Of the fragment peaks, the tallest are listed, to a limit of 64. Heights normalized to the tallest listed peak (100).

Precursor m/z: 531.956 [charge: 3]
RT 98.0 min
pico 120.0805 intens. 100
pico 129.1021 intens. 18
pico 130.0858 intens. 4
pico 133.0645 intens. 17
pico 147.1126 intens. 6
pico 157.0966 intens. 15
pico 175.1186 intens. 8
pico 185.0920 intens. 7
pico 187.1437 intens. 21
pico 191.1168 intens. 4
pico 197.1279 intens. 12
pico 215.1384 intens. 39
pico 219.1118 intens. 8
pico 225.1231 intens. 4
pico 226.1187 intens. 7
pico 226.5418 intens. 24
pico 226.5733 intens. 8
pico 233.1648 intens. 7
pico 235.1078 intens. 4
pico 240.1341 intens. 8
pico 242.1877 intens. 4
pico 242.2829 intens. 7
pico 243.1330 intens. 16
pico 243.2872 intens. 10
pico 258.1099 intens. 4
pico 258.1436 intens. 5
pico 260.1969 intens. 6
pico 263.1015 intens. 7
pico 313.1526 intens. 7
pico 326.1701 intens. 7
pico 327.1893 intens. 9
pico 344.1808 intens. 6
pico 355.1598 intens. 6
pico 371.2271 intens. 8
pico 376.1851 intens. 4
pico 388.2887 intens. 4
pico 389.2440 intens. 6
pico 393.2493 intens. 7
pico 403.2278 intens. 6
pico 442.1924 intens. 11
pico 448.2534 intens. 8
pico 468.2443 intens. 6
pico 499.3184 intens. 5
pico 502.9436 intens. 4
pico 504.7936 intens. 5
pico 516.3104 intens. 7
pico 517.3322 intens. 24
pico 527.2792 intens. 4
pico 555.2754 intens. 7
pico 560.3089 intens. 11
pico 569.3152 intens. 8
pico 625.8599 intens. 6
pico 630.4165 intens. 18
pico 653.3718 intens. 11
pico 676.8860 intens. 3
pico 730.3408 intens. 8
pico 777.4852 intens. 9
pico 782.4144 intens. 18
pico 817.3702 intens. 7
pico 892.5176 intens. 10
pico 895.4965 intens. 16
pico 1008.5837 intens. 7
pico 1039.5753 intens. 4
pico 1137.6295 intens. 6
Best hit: SPQELFDFIEKLK, probability 0.99
PTMs: none; Chemical formula: C75H116N16O22; Calculated mass: 1592.8450 Da; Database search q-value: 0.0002
Identified fragments:
pico 120.0805 intens. 100 = imm(F)
pico 129.1021 intens. 18 = y1-H2O
pico 130.0858 intens. 4 = y1-NH3
pico 133.0645 intens. 17 = unassigned
pico 147.1126 intens. 6 = y1
pico 157.0966 intens. 15 = a2
pico 175.1186 intens. 8 = unassigned
pico 185.0920 intens. 7 = b2
pico 187.1437 intens. 21 = unassigned
pico 191.1168 intens. 4 = unassigned
pico 197.1279 intens. 12 = unassigned
pico 215.1384 intens. 39 = unassigned
pico 219.1118 intens. 8 = unassigned
pico 225.1231 intens. 4 = unassigned
pico 226.1187 intens. 7 = unassigned
pico 226.5418 intens. 24 = unassigned
pico 226.5733 intens. 8 = unassigned
pico 233.1648 intens. 7 = unassigned
pico 235.1078 intens. 4 = unassigned
pico 240.1341 intens. 8 = unassigned
pico 242.1877 intens. 4 = y2-H2O
pico 242.2829 intens. 7 = unassigned
pico 243.1330 intens. 16 = unassigned
pico 243.2872 intens. 10 = unassigned
pico 258.1099 intens. 4 = unassigned
pico 258.1436 intens. 5 = unassigned
pico 260.1969 intens. 6 = y2
pico 263.1015 intens. 7 = unassigned
pico 313.1526 intens. 7 = b3
pico 326.1701 intens. 7 = unassigned
pico 327.1893 intens. 9 = unassigned
pico 344.1808 intens. 6 = unassigned
pico 355.1598 intens. 6 = int PQE
pico 371.2271 intens. 8 = int IEK
pico 376.1851 intens. 4 = int LFD
pico 388.2887 intens. 4 = y3
pico 389.2440 intens. 6 = y6^2
pico 393.2493 intens. 7 = unassigned
pico 403.2278 intens. 6 = unassigned
pico 442.1924 intens. 11 = b4
pico 448.2534 intens. 8 = unassigned
pico 468.2443 intens. 6 = int PQEL
pico 499.3184 intens. 5 = y4-H2O
pico 502.9436 intens. 4 = y12^3
pico 504.7936 intens. 5 = unassigned
pico 516.3104 intens. 7 = unassigned
pico 517.3322 intens. 24 = y4
pico 527.2792 intens. 4 = a5
pico 555.2754 intens. 7 = b5
pico 560.3089 intens. 11 = unassigned
pico 569.3152 intens. 8 = unassigned
pico 625.8599 intens. 6 = unassigned
pico 630.4165 intens. 18 = y5
pico 653.3718 intens. 11 = unassigned
pico 676.8860 intens. 3 = unassigned
pico 730.3408 intens. 8 = int PQELFD
pico 777.4852 intens. 9 = y6
pico 782.4144 intens. 18 = unassigned
pico 817.3702 intens. 7 = b7
pico 892.5176 intens. 10 = y7
pico 895.4965 intens. 16 = unassigned
pico 1008.5837 intens. 7 = unassigned
pico 1039.5753 intens. 4 = y8
pico 1137.6295 intens. 6 = unassigned
Probably co-isolated: ELTLEILEHIVER (3+, m/z 531.97): y1 175.1186, b2 243.1330, b3 344.1808, y3 403.2278, y4 516.3104, y5 653.3718, y6 782.4144, y7 895.4965, y8 1008.5837, y9 1137.6295

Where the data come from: Species of origin: Fervidobacterium changbaicum. Comparative shotgun proteomics of the thermophilic bacterium Fervidobacterium changbaicum CBS-1 grown anaerobically on chicken feather or glucose as sole carbon source. Cellular proteome and exoproteome were analysed to find enzymes involved in feather keratin degradation. The proteins had been digested by trypsin. Spectra from Orbitrap Exploris 480.